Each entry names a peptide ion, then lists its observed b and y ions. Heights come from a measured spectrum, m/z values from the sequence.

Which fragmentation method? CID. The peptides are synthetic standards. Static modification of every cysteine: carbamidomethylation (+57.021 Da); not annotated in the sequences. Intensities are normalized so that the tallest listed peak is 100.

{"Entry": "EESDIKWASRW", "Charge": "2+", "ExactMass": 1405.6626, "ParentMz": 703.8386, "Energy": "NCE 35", "mass": [519.267,833.442,574.796,601.794,473.767,946.526,639.317,448.230,574.235,461.151,888.410,1148.585,417.224,361.198,531.280,959.447,1061.553,705.347,259.092,1202.580,353.177,346.124,1046.479,205.097,480.227,1277.627], "height": [100.0,71.6,71.2,61.3,43.0,36.1,22.9,18.3,15.2,12.7,12.2,7.4,6.9,6.3,5.9,4.8,3.7,3.2,2.5,2.4,2.0,1.7,1.6,0.9,0.9,0.3], "label": ["y4","y6","y9++","b10++","y7++","y7","y10++","y3","b5","b4","b7","y9","y6++","y2","y8++","b8","y8","y5","b2","b10","y5++","b3","b9","y1","b8++","y10"]}

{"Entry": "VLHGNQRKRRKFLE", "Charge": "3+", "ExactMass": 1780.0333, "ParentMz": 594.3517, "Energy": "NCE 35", "mass": [784.948,545.323,716.418,536.308,350.219,488.806,623.374,692.409,841.490,687.907,521.283,687.421,805.443,213.160,424.759,630.886,566.857,408.213,407.240,933.538,261.145,261.145,760.955,649.342,976.605,1089.639,467.272,1132.706,848.510,325.174], "height": [100.0,76.2,72.7,65.8,12.7,11.6,7.6,6.9,6.8,6.4,6.3,5.0,3.9,3.6,3.5,3.1,2.1,2.0,1.6,1.6,1.5,1.5,1.2,1.1,0.6,0.4,0.4,0.3,0.2,0.2], "label": ["y12++","b9++","y11++","y4","b3","y7++","b10++","y5","y13++","y10++","b5","b11++","b7","b2","y6++","y9++","y8++","y3","b4","b8","y2","b5++","b12++","b6","y7","b9","b8++","y8","y6","b6++"]}

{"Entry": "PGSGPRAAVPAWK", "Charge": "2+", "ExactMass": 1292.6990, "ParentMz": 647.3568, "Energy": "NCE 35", "mass": [793.432,961.521,501.282,1147.601,574.304,333.192,481.264,552.289,694.363,445.746,404.229,600.350,623.326,598.830,570.320,890.484,299.135,995.578,526.804,397.219,742.425,671.388,396.188,1052.600,498.293,347.685,1196.653,1139.632,242.114,312.167,336.197,898.526], "height": [100.0,63.5,58.2,31.1,19.2,19.1,11.1,5.4,5.3,4.4,4.0,3.9,3.8,3.8,3.1,2.6,2.5,2.1,2.0,2.0,1.6,1.4,1.2,1.2,1.0,0.7,0.7,0.5,0.5,0.4,0.3,0.2], "label": ["b9","b11","y4","b12","b12++","y2","b11++","b6","b8","b10++","y3","y5","b7","y12++","y11++","b10","b4","y9","y10++","b9++","y7","y6","b5","y10","y9++","b8++","y12","y11","b3","b7++","y6++","y8"]}

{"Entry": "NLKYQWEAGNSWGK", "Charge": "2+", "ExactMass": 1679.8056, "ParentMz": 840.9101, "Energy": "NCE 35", "mass": [727.347,1325.591,1034.469,719.347,1162.528,648.310,848.390,519.293,647.351,962.473,1033.510,783.889,1453.686,833.430,477.246,1204.575,1477.686,591.289,390.214,1291.607,356.229,767.857,1534.707,1090.532,646.307,663.299,739.347,602.791,481.740,517.259], "height": [100.0,99.0,65.1,46.7,44.7,30.5,21.8,20.8,17.0,15.4,14.5,13.3,10.2,9.3,8.8,8.3,7.9,6.5,6.4,6.2,5.1,4.1,3.3,3.0,1.9,1.4,1.3,1.2,1.2,0.7], "label": ["y12++","y11","y9","y7","y10","y6","y8","b4","b5","b7","b8","y13++","y12","b6","y4","b10","b12","y5","y3","b11","b3","b13++","b13","b9","b11++","y11++","b12++","b10++","b7++","b8++"]}